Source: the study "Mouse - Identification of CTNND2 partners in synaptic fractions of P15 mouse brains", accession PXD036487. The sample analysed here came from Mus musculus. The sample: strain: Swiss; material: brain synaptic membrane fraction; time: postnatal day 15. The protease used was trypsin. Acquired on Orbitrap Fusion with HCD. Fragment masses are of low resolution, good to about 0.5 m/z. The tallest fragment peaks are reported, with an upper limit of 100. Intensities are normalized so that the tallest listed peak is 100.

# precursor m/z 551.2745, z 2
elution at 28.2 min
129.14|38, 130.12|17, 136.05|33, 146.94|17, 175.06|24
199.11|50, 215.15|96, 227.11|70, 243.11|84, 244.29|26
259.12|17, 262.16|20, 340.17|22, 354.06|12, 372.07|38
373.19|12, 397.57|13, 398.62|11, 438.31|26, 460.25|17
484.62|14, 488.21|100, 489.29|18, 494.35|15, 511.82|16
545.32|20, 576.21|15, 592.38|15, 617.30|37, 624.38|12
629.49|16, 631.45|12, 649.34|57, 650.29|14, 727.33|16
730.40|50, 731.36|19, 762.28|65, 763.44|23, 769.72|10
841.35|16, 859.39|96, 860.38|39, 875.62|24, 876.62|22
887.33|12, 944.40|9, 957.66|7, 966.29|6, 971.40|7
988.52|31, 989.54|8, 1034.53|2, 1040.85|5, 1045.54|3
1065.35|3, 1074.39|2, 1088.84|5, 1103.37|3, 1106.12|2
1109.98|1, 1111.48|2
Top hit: LEELEPESR
Conf.: confident, 99%
PTMs: none
Monoisotopic mass: 1100.5350 Da
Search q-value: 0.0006
Source protein: Large ribosomal subunit protein mL54 (Mrpl54, Q9CPW3)
Position in protein: 104-112
Precursor neutral mass: 1100.534 Da
Order not shown by the fragments: P6-E7
Ions assigned: y4 at 488.21 | y7 at 859.39 | a2 at 215.15 | b2 at 243.11 | y6 at 730.40 | y7 isotope at 860.38 | b3 at 372.07 | y5 at 617.30 | y8 at 988.52 | y1 at 175.06 | y2 at 262.16 | y6 isotope at 731.36 | y4 isotope at 489.29 | y7-H2O at 841.35 | b3-H2O at 354.06 | y8 isotope at 989.54 | y8-NH3 at 971.40